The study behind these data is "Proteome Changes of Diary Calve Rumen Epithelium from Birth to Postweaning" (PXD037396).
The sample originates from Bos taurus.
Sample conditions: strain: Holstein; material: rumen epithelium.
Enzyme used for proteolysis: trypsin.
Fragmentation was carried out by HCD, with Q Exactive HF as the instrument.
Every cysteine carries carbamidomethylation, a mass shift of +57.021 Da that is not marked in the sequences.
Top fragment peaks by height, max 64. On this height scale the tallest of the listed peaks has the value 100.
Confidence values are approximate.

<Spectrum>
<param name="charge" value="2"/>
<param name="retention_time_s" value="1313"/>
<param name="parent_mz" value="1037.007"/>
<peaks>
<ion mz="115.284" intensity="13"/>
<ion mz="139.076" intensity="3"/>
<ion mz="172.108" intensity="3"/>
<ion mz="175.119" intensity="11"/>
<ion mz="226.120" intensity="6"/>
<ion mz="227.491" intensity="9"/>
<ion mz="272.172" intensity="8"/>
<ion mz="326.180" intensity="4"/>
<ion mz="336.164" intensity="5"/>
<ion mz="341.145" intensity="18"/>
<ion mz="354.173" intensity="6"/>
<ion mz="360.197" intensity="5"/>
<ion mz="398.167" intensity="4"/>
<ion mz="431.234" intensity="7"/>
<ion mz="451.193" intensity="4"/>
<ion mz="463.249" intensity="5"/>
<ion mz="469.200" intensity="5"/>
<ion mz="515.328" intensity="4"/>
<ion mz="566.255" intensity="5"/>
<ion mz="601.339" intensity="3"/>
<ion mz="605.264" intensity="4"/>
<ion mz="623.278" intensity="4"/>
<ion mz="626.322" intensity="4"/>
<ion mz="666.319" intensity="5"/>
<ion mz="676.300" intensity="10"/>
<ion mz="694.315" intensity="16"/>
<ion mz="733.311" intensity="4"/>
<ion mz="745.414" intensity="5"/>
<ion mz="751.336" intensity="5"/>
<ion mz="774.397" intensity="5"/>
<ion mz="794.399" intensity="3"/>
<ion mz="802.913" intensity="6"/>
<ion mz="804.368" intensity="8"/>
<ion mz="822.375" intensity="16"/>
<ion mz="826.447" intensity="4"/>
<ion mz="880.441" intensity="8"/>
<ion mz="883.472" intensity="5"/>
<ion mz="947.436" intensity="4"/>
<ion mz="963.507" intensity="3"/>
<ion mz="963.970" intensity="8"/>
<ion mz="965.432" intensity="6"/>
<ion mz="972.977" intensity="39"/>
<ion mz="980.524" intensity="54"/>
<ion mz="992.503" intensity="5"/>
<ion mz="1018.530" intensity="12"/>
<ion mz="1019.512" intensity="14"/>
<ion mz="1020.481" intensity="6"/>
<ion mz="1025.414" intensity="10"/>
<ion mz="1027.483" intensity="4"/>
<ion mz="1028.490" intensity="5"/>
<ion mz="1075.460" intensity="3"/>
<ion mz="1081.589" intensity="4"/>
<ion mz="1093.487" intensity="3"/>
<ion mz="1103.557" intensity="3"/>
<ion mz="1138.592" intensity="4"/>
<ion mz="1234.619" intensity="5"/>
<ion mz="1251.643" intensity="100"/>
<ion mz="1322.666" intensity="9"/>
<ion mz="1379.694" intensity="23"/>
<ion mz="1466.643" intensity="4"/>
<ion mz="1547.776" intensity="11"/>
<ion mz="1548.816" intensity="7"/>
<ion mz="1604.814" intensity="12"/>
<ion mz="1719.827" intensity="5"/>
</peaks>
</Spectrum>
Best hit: GAPGADGPAGAP(ox)GTPGPQGIAGQR
ID confidence: very likely, 90%
Elemental formula: C86H137N29O31; Calculated monoisotopic mass: 2072.0035 Da; Share of listed intensity explained: 77%; Backbone bonds with an ion: 18 of 23; Taxon: Bos taurus; Precursor neutral mass: 2071.999 Da; Order not fixed by the main ion series: G1-A2, G4-A5, P17-Q18, G19-I20, G22-Q23
Assigned peaks: y1 (175.119), b3 (226.120), a5 (326.180), b5-H2O (336.164), internal-PGAD (341.145), b5 (354.173), y3 (360.197), internal-PGADG (398.167), y4 (431.234), b6-H2O (451.193), b6 (469.200), y6 (601.339), b8-H2O (605.264), b8 (623.278), y13++ (626.322), a9 (666.319), b9-H2O (676.300), b9 (694.315), b10 (751.336), y17++ (774.397), y18-NH3++ (794.399), y18++ (802.913), b11-H2O (804.368), b11 (822.375), y8 (826.447), y9 (883.472), y10-NH3 (963.507), y22-H2O++ (963.970), y22++ (972.977), y10 (980.524), precursor-NH3++ (1028.490), b14-H2O (1075.460), y11 (1081.589), b14 (1093.487), y12 (1138.592), y13-NH3 (1234.619), y13 (1251.643), y14 (1322.666), y15 (1379.694), y17 (1547.776), y18 (1604.814), y19 (1719.827)